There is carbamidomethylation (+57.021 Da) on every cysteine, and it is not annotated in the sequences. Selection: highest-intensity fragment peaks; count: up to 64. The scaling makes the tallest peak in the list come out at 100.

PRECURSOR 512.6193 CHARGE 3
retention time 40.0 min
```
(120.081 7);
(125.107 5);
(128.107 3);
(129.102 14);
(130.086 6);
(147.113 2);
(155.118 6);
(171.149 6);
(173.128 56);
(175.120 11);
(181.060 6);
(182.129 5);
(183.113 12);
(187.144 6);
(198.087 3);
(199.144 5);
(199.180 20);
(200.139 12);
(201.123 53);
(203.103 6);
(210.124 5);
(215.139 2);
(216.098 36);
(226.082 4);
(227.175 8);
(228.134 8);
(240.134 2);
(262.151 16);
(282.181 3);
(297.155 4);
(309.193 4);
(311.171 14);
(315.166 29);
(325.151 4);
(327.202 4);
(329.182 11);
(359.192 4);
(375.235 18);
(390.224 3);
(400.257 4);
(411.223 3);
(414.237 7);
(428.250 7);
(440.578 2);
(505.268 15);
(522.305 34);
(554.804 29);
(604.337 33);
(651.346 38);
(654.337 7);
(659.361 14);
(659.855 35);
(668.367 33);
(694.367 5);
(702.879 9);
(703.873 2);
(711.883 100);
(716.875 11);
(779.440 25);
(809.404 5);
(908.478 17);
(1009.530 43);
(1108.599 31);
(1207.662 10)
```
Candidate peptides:
1) ISQVVTEKEFLSR (confidence 99%)
Modifications: none
Formula: C68H114N18O22
Calculated monoisotopic mass: 1534.8355 Da
Intensity explained: 85%
Cleavages seen: 12 of 12
From protein: Protein transport protein Sec31A (SEC31A, O94979)
Position in protein: 429-441
Species: Homo sapiens
Explained peaks:
```
(120.081 7) <immonium F>;
(125.107 5) <unassigned>;
(128.107 3) <unassigned>;
(129.102 14) <unassigned>;
(130.086 6) <unassigned>;
(147.113 2) <unassigned>;
(155.118 6) <unassigned>;
(171.149 6) <int(VV-CO)>;
(173.128 56) <a2>;
(175.120 11) <y1>;
(181.060 6) <unassigned>;
(182.129 5) <unassigned>;
(183.113 12) <b2-H2O>;
(187.144 6) <unassigned>;
(198.087 3) <int(SQ-H2O)>;
(199.144 5) <int(VV)>;
(199.180 20) <unassigned>;
(200.139 12) <int(QV-CO)>;
(201.123 53) <b2>;
(203.103 6) <unassigned>;
(210.124 5) <unassigned>;
(215.139 2) <unassigned>;
(216.098 36) <int(SQ)>;
(226.082 4) <unassigned>;
(227.175 8) <unassigned>;
(228.134 8) <int(QV)>;
(240.134 2) <unassigned>;
(262.151 16) <y2>;
(282.181 3) <unassigned>;
(297.155 4) <int(SQV-H2O)>;
(309.193 4) <unassigned>;
(311.171 14) <b3-H2O>;
(315.166 29) <int(SQV)>;
(325.151 4) <unassigned>;
(327.202 4) <int(QVV)>;
(329.182 11) <b3>;
(359.192 4) <int(TEK)>;
(375.235 18) <y3>;
(390.224 3) <y6^2>;
(400.257 4) <a4>;
(411.223 3) <b4-NH3>;
(414.237 7) <int(SQVV)>;
(428.250 7) <b4>;
(440.578 2) <unassigned>;
(505.268 15) <y8^2>;
(522.305 34) <y4>;
(554.804 29) <y9^2>;
(604.337 33) <y10^2>;
(651.346 38) <y5>;
(654.337 7) <unassigned>;
(659.361 14) <y11-H2O^2>;
(659.855 35) <y11-NH3^2>;
(668.367 33) <y11^2>;
(694.367 5) <unassigned>;
(702.879 9) <y12-H2O^2>;
(703.873 2) <unassigned>;
(711.883 100) <y12^2>;
(716.875 11) <unassigned>;
(779.440 25) <y6>;
(809.404 5) <unassigned>;
(908.478 17) <y7>;
(1009.530 43) <y8>;
(1108.599 31) <y9>;
(1207.662 10) <y10>
```

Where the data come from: Organism: Homo sapiens. Note that fragmentation was by HCD.